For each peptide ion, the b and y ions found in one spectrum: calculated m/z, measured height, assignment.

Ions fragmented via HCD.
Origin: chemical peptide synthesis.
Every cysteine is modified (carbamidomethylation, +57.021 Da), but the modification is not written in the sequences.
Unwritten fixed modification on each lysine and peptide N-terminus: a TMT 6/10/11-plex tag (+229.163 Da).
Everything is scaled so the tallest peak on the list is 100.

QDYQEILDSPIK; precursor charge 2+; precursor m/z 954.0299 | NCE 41
  473.256=100 [b2+]
  376.276=67 [y1+]
  893.420=61 [b5+]
  673.445=49 [y4+]
  586.413=41 [y3+]
  764.378=35 [b4+]
  358.229=32 [b1+]
  636.319=28 [b3+]
  1006.504=16 [b6+]
  1234.615=14 [b8+]
  788.472=8 [y5+]
  489.360=7 [y2+]
  901.556=7 [y6+]
  1119.588=5 [b7+]
  1014.640=3 [y7+]
  1321.647=3 [b9+]
  1143.682=2 [y8+]

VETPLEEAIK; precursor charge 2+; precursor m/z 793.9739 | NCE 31
  559.329=100 [b3+]
  1028.619=100 [y7+]
  376.276=80 [y1+]
  458.281=80 [b2+]
  329.239=60 [b1+]
  560.397=40 [y3+]
  689.440=40 [y4+]
  1027.551=40 [b7+]
  1129.667=40 [y8+]
  1211.672=40 [b9+]
  1258.709=40 [y9+]
  489.360=20 [y2+]
  818.482=20 [y5+]
  898.508=20 [b6+]
  1098.588=20 [b8+]

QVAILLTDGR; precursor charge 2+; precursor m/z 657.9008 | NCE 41
  232.140=100 [y2+]
  528.334=50 [b3+]
  358.229=43 [b1+]
  641.418=40 [b4+]
  457.297=25 [b2+]
  175.119=22 [y1+]
  754.502=20 [b5+]
  858.504=9 [y8+]
  957.573=9 [y9+]
  347.167=5 [y3+]
  561.299=5 [y5+]
  674.383=5 [y6+]
  787.467=4 [y7+]
  448.215=3 [y4+]
  867.586=3 [b6+]
  1083.661=1 [b8+]

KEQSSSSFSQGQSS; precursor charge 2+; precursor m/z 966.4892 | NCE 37
  596.832=100 [b7++]
  713.883=75 [b9++]
  670.367=60 [b8++]
  777.912=47 [b10++]
  806.423=46 [b11++]
  587.428=39 [b1+]
  716.471=29 [b2+]
  844.529=20 [b3+]
  1192.657=20 [b7+]
  870.452=19 [b12++]
  193.082=15 [y2+]
  931.561=15 [b4+]
  1105.625=15 [b6+]
  1339.726=15 [b8+]
  1018.593=14 [b5+]
  1426.758=10 [b9+]
  106.050=9 [y1+]
  321.140=7 [y3+]
  506.221=4 [y5+]
  1554.816=4 [b10+]
  378.162=3 [y4+]
  593.253=2 [y6+]
  1611.838=2 [b11+]

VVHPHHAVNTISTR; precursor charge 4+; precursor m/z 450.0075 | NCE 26
  363.199=100 [y3+]
  504.290=52 [b7++]
  468.772=38 [b6++]
  610.846=34 [b9++]
  476.283=29 [y4+]
  553.825=29 [b8++]
  407.567=27 [b9+++]
  691.373=25 [y6+]
  336.529=20 [b7+++]
  577.330=19 [y5+]
  565.366=16 [b3+]
  441.249=14 [b10+++]
  661.370=14 [b10++]
  312.850=12 [b6+++]
  428.307=10 [b2+]
  175.119=8 [y1+]
  283.187=6 [b3++]
  276.167=5 [y2+]
  369.552=5 [b8+++]
  400.242=5 [b5++]
  799.478=4 [b5+]
  616.828=3 [y11++]
  499.773=2 [y9++]
  507.954=2 [b12+++]
  568.302=2 [y10++]
  790.442=2 [y7+]
  238.645=1 [y4++]

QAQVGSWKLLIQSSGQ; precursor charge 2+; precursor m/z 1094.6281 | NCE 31
  842.022=100 [b11++]
  906.051=90 [b12++]
  785.479=87 [b10++]
  728.937=52 [b9++]
  949.567=38 [b13++]
  1021.594=36 [b15++]
  358.229=35 [b1+]
  557.324=33 [b3+]
  656.393=32 [b4+]
  993.083=31 [b14++]
  672.395=28 [b8++]
  429.266=24 [b2+]
  506.221=18 [y5+]
  986.526=15 [b7+]
  1202.731=15 [y9+]
  1532.863=15 [y12+]
  800.446=12 [b6+]
  1343.784=12 [b8+]
  1569.952=11 [b10+]
  713.414=9 [b5+]
  1456.868=9 [b9+]
  619.305=8 [y6+]
  845.473=7 [y8+]
  1388.810=6 [y10+]
  291.130=5 [y3+]
  1631.932=5 [y13+]
  732.389=4 [y7+]
  147.076=3 [y1+]

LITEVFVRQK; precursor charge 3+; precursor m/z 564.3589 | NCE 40
  686.429=100 [b4+]
  785.497=65 [b5+]
  343.254=55 [b1+]
  504.334=52 [y2+]
  376.276=51 [y1+]
  503.324=48 [y6++]
  674.911=45 [y9++]
  456.338=32 [b2+]
  932.565=29 [b6+]
  557.386=24 [b3+]
  618.369=23 [y8++]
  1235.731=20 [y8+]
  594.371=15 [b8++]
  906.572=12 [y5+]
  1005.641=9 [y6+]
  1134.683=9 [y7+]
  1031.634=8 [b7+]
  380.256=7 [y4++]
  1348.815=7 [y9+]
  330.721=5 [y3++]
  453.790=5 [y5++]
  567.845=5 [y7++]
  660.435=5 [y3+]

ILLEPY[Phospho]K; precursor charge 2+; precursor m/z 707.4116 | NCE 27
  716.358=100 [y3+]
  569.422=54 [b3+]
  343.254=42 [b1+]
  456.338=33 [b2+]
  1071.569=21 [y6+]
  958.485=15 [y5+]
  376.276=12 [y1+]
  845.401=8 [y4+]
  536.288=2 [y6++]
  619.305=2 [y2+]

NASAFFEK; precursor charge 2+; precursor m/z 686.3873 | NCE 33
  344.213=100 [b1+]
  376.276=98 [y1+]
  415.250=74 [b2+]
  573.319=61 [b4+]
  652.387=61 [y3+]
  720.388=61 [b5+]
  502.282=55 [b3+]
  505.318=47 [y2+]
  799.455=46 [y4+]
  957.524=40 [y6+]
  996.499=36 [b7+]
  870.492=33 [y5+]
  1028.561=29 [y7+]
  867.456=22 [b6+]